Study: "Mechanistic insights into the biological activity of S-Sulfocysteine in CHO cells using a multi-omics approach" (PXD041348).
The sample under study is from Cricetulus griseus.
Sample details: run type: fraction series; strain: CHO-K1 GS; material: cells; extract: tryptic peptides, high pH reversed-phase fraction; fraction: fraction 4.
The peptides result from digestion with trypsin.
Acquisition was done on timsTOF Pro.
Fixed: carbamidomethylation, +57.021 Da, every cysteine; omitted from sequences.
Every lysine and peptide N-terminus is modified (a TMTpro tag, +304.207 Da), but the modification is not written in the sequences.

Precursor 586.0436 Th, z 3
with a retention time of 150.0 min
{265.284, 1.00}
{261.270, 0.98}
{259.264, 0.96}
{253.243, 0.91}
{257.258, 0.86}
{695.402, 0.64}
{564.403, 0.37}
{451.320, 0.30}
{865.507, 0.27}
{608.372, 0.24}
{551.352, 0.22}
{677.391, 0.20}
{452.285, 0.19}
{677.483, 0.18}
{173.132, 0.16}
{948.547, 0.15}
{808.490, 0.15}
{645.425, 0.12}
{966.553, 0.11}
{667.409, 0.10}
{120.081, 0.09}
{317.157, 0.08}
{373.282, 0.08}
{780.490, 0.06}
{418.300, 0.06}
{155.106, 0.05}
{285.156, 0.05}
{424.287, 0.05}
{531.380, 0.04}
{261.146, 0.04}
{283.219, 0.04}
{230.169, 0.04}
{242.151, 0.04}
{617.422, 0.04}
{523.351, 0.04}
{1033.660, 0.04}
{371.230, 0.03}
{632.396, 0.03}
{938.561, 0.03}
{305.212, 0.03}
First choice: FVGSLGTIIIK (high)
Formula: C71[13C]14H144N14[15N]4O20
Calculated monoisotopic mass: 1755.1155 Da
Precursor error: -3.7 ppm
Cleavages seen: 10 of 10
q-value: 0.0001
Observed mass: 1755.109 Da
Residues whose order the peaks leave open: none
Interpreted peaks: 451.320 is y1; 564.403 is y2; 677.483 is y3; 452.285 is b1; 551.352 is b2; 608.372 is b3; 695.402 is b4; 808.490 is b5; 865.507 is b6; 966.553 is b7; 677.391 is b4-H2O; 948.547 is b7-H2O; 424.287 is a1; 523.351 is a2; 667.409 is a4; 780.490 is a5; 938.561 is a7; 120.081 is immonium F; 305.212 is whole tag